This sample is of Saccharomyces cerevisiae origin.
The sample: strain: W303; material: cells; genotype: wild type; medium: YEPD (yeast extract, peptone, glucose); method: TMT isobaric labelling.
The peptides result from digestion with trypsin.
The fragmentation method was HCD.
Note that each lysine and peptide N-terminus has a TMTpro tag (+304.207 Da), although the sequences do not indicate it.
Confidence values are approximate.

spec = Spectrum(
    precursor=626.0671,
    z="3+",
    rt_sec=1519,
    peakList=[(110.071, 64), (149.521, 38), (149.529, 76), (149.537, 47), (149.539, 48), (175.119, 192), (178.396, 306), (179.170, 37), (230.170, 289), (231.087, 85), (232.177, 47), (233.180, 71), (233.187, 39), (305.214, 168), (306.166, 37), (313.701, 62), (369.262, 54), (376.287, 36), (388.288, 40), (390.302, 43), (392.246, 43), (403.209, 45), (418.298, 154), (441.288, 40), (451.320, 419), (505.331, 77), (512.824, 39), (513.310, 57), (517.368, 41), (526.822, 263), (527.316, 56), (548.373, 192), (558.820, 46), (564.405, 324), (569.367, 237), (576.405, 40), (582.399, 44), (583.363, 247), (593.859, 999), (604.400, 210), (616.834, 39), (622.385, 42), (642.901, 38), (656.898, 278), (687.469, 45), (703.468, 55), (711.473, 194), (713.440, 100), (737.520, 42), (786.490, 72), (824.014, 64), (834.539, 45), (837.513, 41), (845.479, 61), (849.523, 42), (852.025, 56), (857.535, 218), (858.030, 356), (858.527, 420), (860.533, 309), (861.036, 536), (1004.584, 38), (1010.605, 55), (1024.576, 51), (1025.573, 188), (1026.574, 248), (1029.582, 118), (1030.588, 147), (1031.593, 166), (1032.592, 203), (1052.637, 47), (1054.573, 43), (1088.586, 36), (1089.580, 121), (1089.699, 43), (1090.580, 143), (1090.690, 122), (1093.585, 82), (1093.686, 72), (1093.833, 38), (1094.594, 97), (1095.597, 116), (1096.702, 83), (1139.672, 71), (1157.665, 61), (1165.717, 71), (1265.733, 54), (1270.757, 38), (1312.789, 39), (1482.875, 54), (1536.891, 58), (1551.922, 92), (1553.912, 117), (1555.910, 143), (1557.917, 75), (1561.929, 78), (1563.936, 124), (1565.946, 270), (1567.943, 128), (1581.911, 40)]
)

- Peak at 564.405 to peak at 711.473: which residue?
  Gap: 147.068 | Match: phenylalanine (F) | Residue mass: 147.068

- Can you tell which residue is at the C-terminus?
  Lysine, symbol K.

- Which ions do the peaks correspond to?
  305.214 → cleaved tag
369.262 → b1(2+)
441.288 → b3(2+)
451.320 → y1
526.822 → b5(2+)
564.405 → y2
583.363 → b6(2+)
656.898 → b7(2+)
711.473 → y3
713.440 → b8(2+)
737.520 → b1
1052.637 → b5
1139.672 → y8
1165.717 → b6
1312.789 → b7

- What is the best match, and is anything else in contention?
  KGSGNIFIK [probable, 95%]